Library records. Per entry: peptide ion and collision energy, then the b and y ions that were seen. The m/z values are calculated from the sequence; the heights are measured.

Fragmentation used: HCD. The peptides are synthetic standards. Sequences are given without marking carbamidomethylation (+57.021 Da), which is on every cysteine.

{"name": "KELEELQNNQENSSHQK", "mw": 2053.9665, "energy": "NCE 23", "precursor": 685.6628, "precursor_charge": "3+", "Mz": [1355.644,1313.583,1226.601,1185.524,1098.543,1071.481,984.500,963.943,957.438,954.938,899.422,890.908,870.457,842.880,829.380,822.379,778.863,778.358,742.398,735.347,713.837,700.337,678.326,657.295,629.314,613.804,593.266,586.294,549.775,536.244,500.271,499.262,492.753,479.223,435.732,415.194,412.230,371.703,371.229,350.672,275.171,258.145,147.113], "intensity": [3,3,6,16,13,13,21,100,21,45,69,49,38,24,69,3,23,22,42,6,28,57,22,25,29,35,35,20,31,21,18,12,8,12,7,7,12,4,13,9,22,17,11], "ann": ["b11","y11","b10","y10","b9","y9","b8","y16^2+","y8","b16^2+","y15^2+","b15^2+","b7","y14^2+","y7","b14^2+","b13^2+","y13^2+","b6","b12^2+","y12^2+","y6","b11^2+","y11^2+","b5","b10^2+","y10^2+","y5","b9^2+","y9^2+","b4","y4","b8^2+","y8^2+","b7^2+","y7^2+","y3","b6^2+","b3","y6^2+","y2","b2","y1"]}

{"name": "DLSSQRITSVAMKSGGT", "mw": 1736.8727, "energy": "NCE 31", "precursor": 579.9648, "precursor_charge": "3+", "Mz": [1158.611,1087.574,988.506,938.461,901.474,837.413,809.914,800.426,755.388,750.381,711.872,687.342,668.356,651.313,604.327,494.757,451.241,449.235,400.717,375.694,344.175,326.160,321.140,316.150,229.118,177.087,120.066], "intensity": [1,2,7,4,5,9,2,4,100,6,24,7,8,40,5,2,3,17,1,1,4,2,3,5,35,2,12], "ann": ["b11","b10","b9","y10","b8","y9","b16^2+","b7","y15^2+","y8","y14^2+","b6","y13^2+","y7","y12^2+","b9^2+","b8^2+","y5","b7^2+","y8^2+","b6^2+","y7^2+","y4","b3","b2","y2","y1"]}

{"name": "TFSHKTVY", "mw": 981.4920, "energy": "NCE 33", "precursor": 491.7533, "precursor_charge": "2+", "Mz": [881.452,801.425,734.383,702.357,647.351,601.309,510.292,473.214,441.229,401.216,367.695,351.682,336.155,324.179,281.150,249.123,182.081], "intensity": [3,11,48,26,19,28,31,9,22,8,26,8,4,11,11,36,100], "ann": ["y7","b7","y6","b6","y5","b5","y4","b4","y7^2+","b7^2+","y6^2+","b6^2+","b3","y5^2+","y2","b2","y1"]}

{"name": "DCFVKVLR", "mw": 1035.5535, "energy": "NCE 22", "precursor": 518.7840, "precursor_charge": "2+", "Mz": [862.449,761.503,749.365,614.435,522.202,515.366,461.271,423.133,387.271,381.255,288.203,276.065,175.119], "intensity": [6,32,4,25,12,37,100,20,15,24,9,27,13], "ann": ["b7","y6","b6","y5","b4","y4","y7^2+","b3","y3","y6^2+","y2","b2","y1"]}

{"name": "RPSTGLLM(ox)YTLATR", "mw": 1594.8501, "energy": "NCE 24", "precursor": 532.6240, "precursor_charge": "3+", "Mz": [1136.577,1035.529,984.518,872.466,871.434,725.430,724.399,625.334,612.346,568.792,561.336,518.268,499.262,492.763,460.288,442.241,436.737,436.221,363.219,362.703,347.204,306.677,281.171,276.167,254.161,175.119], "intensity": [2,4,3,47,34,95,100,3,77,19,65,15,9,16,56,1,64,28,26,8,37,8,4,7,1,2], "ann": ["b10","b9","y8","b8","y7","b7","y6","b11^2+","b6","b10^2+","y5","b9^2+","b5","y8^2+","y4","b4","b8^2+","y7^2+","b7^2+","y6^2+","y3","b6^2+","y5^2+","y2","b2","y1"]}

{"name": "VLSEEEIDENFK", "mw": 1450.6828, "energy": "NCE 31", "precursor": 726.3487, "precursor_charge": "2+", "Mz": [1352.622,1239.538,1152.505,1023.463,894.420,765.378,687.320,652.294,537.267,429.234,408.224,300.192,294.181,213.160,147.113], "intensity": [5,100,19,42,35,32,4,42,26,4,21,11,13,53,24], "ann": ["y11","y10","y9","y8","y7","y6","b6","y5","y4","b4","y3","b3","y2","b2","y1"]}

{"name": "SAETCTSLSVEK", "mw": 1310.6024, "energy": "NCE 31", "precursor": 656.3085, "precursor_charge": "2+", "Mz": [1153.541,1024.498,923.450,763.420,662.372,577.274,575.340,549.197,512.753,462.256,389.167,375.224,288.119,276.155,159.076,147.113], "intensity": [33,100,83,81,54,2,22,3,10,48,14,15,35,22,89,17], "ann": ["y10","y9","y8","y7","y6","y10^2+","y5","b5","y9^2+","y4","b4","y3","b3","y2","b2","y1"]}

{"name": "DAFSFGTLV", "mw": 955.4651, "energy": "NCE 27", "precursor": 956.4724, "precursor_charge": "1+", "Mz": [839.393,770.408,726.309,625.262,623.340,568.240,536.308,421.172,389.239,334.140,332.218,231.170,187.071], "intensity": [49,13,100,34,30,36,62,83,11,60,6,17,15], "ann": ["b8","y7","b7","b6","y6","b5","y5","b4","y4","b3","y3","y2","b2"]}

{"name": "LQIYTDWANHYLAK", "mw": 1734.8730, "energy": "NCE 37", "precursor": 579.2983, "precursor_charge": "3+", "Mz": [1381.654,1218.590,1117.542,1002.516,816.436,811.902,745.399,691.330,631.356,609.799,559.275,501.761,494.297,355.234,331.234,242.150,218.150,147.113], "intensity": [8,29,23,34,46,3,29,12,21,20,10,18,25,9,16,100,35,29], "ann": ["y11","y10","y9","y8","y7","y13^2+","y6","y11^2+","y5","y10^2+","y9^2+","y8^2+","y4","b3","y3","b2","y2","y1"]}